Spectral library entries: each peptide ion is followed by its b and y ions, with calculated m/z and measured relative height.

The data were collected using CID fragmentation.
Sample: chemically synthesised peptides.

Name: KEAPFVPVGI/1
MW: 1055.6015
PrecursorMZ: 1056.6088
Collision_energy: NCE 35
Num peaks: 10
329.182 2 b3
385.245 12 y4
484.313 3 y5
573.303 2 b5
672.372 100 b6
728.434 13 y7
769.424 2 b7
799.471 9 y8
868.493 17 b8
925.514 6 b9

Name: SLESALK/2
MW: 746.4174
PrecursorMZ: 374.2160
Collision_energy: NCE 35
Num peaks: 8
147.113 1 y1
201.123 33 b2
330.166 4 b3
331.234 1 y3
418.266 10 y4
547.309 100 y5
601.319 1 b6
660.393 1 y6

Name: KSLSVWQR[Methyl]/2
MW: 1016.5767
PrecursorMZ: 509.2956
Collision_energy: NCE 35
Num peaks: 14
189.135 5 y1
216.134 4 b2
317.193 5 y2
329.218 3 b3
401.732 2 y6^2+
416.250 3 b4
503.272 28 y3
515.319 3 b5
602.341 15 y4
689.373 38 y5
701.398 2 b6
802.457 38 y6
829.457 4 b7
889.489 100 y7

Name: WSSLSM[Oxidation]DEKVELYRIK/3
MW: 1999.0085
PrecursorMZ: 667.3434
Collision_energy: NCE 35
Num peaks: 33
260.197 1 y2
274.119 7 b2
346.726 5 y5^2+
361.151 1 b3
411.248 5 y6^2+
416.298 4 y3
460.782 5 y7^2+
474.235 2 b4
524.829 7 y8^2+
540.737 2 b9^2+
561.267 5 b5
579.361 16 y4
589.351 23 y9^2+
646.864 14 y10^2+
654.792 4 b11^2+
692.445 20 y5
708.302 2 b6
711.334 4 b12^2+
720.382 14 y11^2+
763.898 61 y12^2+
792.866 2 b13^2+
820.440 40 y13^2+
821.488 25 y6
823.329 8 b7
863.956 100 y14^2+
870.917 6 b14^2+
907.472 86 y15^2+
920.556 7 y7
927.459 19 b15^2+
952.372 2 b8
1048.651 1 y8
1080.467 1 b9
1292.721 1 y10